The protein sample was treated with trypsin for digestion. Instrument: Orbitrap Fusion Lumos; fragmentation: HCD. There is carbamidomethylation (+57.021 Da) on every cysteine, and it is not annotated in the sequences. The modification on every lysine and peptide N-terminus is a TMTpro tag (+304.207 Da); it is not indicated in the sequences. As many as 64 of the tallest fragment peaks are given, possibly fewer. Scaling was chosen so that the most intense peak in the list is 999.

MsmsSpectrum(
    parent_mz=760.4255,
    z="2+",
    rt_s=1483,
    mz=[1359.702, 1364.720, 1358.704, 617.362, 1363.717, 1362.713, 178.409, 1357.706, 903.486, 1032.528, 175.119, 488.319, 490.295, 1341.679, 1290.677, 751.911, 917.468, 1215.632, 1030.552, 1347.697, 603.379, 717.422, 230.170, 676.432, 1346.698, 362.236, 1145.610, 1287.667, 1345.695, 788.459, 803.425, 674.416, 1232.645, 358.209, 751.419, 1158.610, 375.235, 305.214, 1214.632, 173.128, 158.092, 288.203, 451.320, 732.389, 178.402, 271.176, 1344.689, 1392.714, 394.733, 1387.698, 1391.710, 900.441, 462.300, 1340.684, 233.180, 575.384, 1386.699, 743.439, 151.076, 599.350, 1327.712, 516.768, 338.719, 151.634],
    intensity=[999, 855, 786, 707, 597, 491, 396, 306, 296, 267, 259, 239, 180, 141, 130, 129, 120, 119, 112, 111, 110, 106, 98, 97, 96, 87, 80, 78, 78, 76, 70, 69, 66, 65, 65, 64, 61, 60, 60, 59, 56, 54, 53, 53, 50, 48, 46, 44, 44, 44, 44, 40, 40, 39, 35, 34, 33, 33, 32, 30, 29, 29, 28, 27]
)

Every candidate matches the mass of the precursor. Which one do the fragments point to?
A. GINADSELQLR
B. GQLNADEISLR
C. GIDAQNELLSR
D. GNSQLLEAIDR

Option: B; peptide: GQLNADEISLR. Matched b and y ions per candidate: 5 for A, 19 for B, 9 for C and 3 for D.

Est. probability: 0.99
Peak annotations: y5 (617.36) | b6 (903.49) | b7 (1032.53) | y1 (175.12) | y4 (488.32) | b2 (490.30) | prec-NH3^2 (751.91) | y8 (917.47) | y9 (1030.55) | b3 (603.38) | b4 (717.42) | b1 (362.24) | b8 (1145.61) | b5 (788.46) | y7 (803.43) | b9 (1232.65) | y3-NH3 (358.21) | prec-H2O^2 (751.42) | y10 (1158.61) | y3 (375.24) | cleaved tag (305.21) | b9-H2O (1214.63) | y1-NH3 (158.09) | y2 (288.20) | y6 (732.39) | y2-NH3 (271.18) | y8-NH3 (900.44) | a2 (462.30) | a3 (575.38) | y5-H2O (599.35) | b10-H2O (1327.71)